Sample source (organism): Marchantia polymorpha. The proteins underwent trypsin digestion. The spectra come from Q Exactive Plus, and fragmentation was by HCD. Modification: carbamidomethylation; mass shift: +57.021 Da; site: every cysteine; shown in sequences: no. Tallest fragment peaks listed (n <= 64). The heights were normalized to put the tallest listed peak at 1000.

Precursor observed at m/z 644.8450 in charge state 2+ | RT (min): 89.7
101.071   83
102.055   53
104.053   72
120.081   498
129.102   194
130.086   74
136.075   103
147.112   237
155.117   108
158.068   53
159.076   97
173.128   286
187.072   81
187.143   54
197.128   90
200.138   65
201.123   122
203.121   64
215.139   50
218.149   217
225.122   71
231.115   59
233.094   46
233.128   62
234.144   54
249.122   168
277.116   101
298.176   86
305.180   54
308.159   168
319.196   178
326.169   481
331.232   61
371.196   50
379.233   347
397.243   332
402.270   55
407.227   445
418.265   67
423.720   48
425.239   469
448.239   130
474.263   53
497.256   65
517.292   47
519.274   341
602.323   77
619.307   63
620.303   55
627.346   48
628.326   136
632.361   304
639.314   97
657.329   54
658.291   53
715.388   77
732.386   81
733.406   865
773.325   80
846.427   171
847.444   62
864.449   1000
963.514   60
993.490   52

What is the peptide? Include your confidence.
[Gln->pyro-Glu]-QLTVMTLAETAK (very high, 99%)

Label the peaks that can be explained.
m/z 101.071: imm. Q
m/z 102.055: imm. E
m/z 104.053: imm. M
m/z 129.102: y1-H2O
m/z 130.086: y1-NH3
m/z 147.112: y1
m/z 187.143: LT-CO internal
m/z 197.128: a2
m/z 200.138: y2-H2O
m/z 201.123: y2-NH3
m/z 203.121: VM-CO internal
m/z 215.139: LT internal
m/z 218.149: y2
m/z 225.122: b2
m/z 231.115: VM internal
m/z 233.094: MT internal
m/z 298.176: a3
m/z 308.159: b3-H2O
m/z 319.196: y3
m/z 326.169: b3
m/z 397.243: a4
m/z 407.227: b4-H2O
m/z 423.720: y8-H2O++
m/z 425.239: b4
m/z 448.239: y4
m/z 519.274: y5
m/z 632.361: y6
m/z 639.314: b6-H2O
m/z 657.329: b6
m/z 733.406: y7
m/z 846.427: y8-H2O
m/z 864.449: y8
m/z 963.514: y9

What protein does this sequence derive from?
PCI domain-containing protein (AXG93_215s1240, A0A176W3S2), residues 128 to 139 (not unique: other genes encoding it, 1).